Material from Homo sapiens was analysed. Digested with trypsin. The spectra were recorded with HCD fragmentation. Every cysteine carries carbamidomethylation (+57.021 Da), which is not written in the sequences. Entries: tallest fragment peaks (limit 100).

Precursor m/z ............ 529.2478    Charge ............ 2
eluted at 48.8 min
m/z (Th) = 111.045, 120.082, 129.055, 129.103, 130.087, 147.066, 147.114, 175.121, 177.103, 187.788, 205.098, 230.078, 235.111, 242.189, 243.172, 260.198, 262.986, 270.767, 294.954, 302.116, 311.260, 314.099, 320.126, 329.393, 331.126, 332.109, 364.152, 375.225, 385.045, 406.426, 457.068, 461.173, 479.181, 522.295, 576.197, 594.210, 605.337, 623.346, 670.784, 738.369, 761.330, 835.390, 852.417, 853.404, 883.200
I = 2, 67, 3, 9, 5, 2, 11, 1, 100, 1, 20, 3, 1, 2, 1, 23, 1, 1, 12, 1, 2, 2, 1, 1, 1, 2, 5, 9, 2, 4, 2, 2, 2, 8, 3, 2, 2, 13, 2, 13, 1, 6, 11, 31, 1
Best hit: GFN[+0.9840]DTFDLK
ID confidence: 99%
Modified residues: deamidation on N3
Molecular formula: C48H68N10O17
Precursor mass error: +4.4 ppm
Matched intensity: 85%
Bonds covered: 7 of 8
Observed mass: 1056.481 Da
Stretches of unproven order: G1-F2
Peak assignments: immonium F (120.082) | y(1)-H2O (129.103) | y(1)-NH3 (130.087) | y(1) (147.114) | a(2) (177.103) | b(2) (205.098) | y(2)-H2O (242.189) | y(2)-NH3 (243.172) | y(2) (260.198) | b(3)-H2O (302.116) | N[+0.9840]DT-H2O internal (314.099) | b(3) (320.126) | N[+0.9840]DT internal (332.109) | DTF internal (364.152) | y(3) (375.225) | FN[+0.9840]DT internal (479.181) | y(4) (522.295) | y(5)-H2O (605.337) | y(5) (623.346) | y(6) (738.369) | y(7)-H2O (835.390) | y(7) (853.404)